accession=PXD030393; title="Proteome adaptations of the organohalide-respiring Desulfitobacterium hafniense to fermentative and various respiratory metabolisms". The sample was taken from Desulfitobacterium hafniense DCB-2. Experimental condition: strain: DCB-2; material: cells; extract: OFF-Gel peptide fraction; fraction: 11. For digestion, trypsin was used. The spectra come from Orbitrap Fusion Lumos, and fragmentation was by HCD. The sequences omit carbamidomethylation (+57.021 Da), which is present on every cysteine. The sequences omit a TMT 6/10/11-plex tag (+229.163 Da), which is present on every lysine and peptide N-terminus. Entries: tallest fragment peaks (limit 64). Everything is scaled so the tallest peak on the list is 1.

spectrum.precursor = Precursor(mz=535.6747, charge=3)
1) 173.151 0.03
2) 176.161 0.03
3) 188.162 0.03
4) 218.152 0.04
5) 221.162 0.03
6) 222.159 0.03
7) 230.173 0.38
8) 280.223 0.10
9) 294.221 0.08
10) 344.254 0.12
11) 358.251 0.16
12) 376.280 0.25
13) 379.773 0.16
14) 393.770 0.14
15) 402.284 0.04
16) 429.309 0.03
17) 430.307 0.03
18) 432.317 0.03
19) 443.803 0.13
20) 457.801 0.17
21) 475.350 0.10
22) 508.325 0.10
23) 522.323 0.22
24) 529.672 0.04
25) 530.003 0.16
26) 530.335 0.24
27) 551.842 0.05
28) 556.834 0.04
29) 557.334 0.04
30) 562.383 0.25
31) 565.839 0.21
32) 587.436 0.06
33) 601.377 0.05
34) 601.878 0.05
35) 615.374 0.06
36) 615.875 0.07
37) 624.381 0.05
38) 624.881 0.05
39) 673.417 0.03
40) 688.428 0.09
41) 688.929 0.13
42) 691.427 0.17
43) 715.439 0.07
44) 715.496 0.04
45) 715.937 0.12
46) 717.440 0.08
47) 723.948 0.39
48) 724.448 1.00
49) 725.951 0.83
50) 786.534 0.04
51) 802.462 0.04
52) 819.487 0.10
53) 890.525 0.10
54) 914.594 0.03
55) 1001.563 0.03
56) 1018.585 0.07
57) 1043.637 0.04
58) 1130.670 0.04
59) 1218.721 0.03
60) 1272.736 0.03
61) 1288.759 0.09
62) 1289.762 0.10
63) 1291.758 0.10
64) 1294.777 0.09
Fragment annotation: {"y(1) +K": 376.280, "y(2) +V": 475.350, "y(3) +S": 562.383, "y(4) +E": 691.427, "y(5) +Q": 819.487, "y(6) +A": 890.525, "y(7) +Q": 1018.585, "b(1) +K": 587.436, "b(1)²⁺": 294.221, "b(2) +Q": 715.496, "b(2)²⁺": 358.251, "b(3) +A": 786.534, "b(3)²⁺": 393.770, "b(4) +Q": 914.594, "b(4)²⁺": 457.801, "b(5) +E": 1043.637, "b(5)²⁺": 522.323, "b(6) +S": 1130.670, "b(6)²⁺": 565.839, "b(7)²⁺ +V": 615.374, "y(4)-H2O": 673.417, "y(5)-NH3": 802.462, "y(7)-NH3": 1001.563, "b(6)-H2O²⁺": 556.834, "p-H2O³⁺": 529.672, "p-NH3³⁺": 530.003, "whole tag": 230.173, "p-NH3³⁺+i": 530.335, "b(6)-H2O²⁺+i": 557.334, "b(7)²⁺+i": 615.875}
Peptide matches:
1. KQAQESVK, 99%
Monoisotopic mass: 1603.9866 Da; Precursor mass error: +9.8 ppm; Matched intensity: 44%; Backbone bonds with an ion: 7 of 7; Protein match: Small ribosomal subunit protein uS2 (rpsB, B8FRG5); Taxon: Desulfitobacterium hafniense; Neutral mass: 1604.002 Da